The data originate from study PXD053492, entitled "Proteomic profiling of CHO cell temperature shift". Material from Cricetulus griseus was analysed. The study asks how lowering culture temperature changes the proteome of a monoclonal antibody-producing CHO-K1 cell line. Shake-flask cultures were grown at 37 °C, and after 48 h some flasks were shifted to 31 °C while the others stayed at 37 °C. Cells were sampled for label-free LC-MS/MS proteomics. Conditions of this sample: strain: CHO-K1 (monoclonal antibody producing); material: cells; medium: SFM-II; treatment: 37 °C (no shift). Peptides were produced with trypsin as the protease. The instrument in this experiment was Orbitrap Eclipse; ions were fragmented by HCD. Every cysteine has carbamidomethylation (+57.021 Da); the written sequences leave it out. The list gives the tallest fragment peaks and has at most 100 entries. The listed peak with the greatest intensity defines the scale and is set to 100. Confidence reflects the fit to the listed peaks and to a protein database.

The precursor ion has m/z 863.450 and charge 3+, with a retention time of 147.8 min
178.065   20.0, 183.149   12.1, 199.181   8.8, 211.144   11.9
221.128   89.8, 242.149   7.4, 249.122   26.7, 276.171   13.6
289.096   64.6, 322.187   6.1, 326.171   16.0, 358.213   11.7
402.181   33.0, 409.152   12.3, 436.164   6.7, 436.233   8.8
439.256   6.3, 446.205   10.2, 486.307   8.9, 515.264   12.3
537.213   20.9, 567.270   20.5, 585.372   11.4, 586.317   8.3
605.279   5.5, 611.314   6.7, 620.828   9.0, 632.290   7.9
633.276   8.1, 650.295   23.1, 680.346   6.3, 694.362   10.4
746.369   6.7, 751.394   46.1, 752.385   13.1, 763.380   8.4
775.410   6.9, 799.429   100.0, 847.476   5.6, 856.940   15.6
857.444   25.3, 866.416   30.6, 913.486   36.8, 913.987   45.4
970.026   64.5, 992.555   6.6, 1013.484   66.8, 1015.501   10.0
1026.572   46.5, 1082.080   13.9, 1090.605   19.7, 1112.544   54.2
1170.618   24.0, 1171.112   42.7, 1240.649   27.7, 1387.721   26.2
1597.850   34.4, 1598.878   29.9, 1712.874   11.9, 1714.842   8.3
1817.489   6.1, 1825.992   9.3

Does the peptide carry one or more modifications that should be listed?
Modifications to report: none.

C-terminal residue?
R, arginine.

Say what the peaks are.
y2 +FR = 322.187; y3 +N = 436.233; y4 +M = 567.270; y5 +I = 680.346; y6 +A = 751.394; y7 +D = 866.416; y8 +F = 1013.484; y9 +V = 1112.544; y10 +K = 1240.649; y10^2+ = 620.828; y11 +F = 1387.721; y11^2+ = 694.362; y13 +PI = 1597.850; y13^2+ = 799.429; y14 +D = 1712.874; y14^2+ = 856.940; y15^2+ +L = 913.486; y16^2+ +I = 970.026; y17^2+ +L = 1026.572; y18^2+ +Q = 1090.605; y19^2+ +C = 1170.618; b2 +TF = 249.122; b3 +C = 409.152; b4 +Q = 537.213; b5 +L = 650.295; b6 +I = 763.380; y18-NH3^2+ = 1082.080; b5-H2O = 632.290; b5-NH3 = 633.276; a2 = 221.128; parent-H2O^3+ = 857.444; internal-PI-CO = 183.149; internal-PI = 211.144; internal-QL = 242.149; internal-FK = 276.171; internal-CQ = 289.096; internal-LDP = 326.171; internal-PIF = 358.213; internal-CQL = 402.181; internal-FCQ = 436.164; internal-ILDP = 439.256; internal-PIFK = 486.307; internal-CQLI = 515.264; internal-PIFKV = 585.372; y15^2+ M+1 = 913.987; y19^2+ M+1 = 1171.112

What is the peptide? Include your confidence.
TFCQLILDPIFKVFDAIMNFR (99%)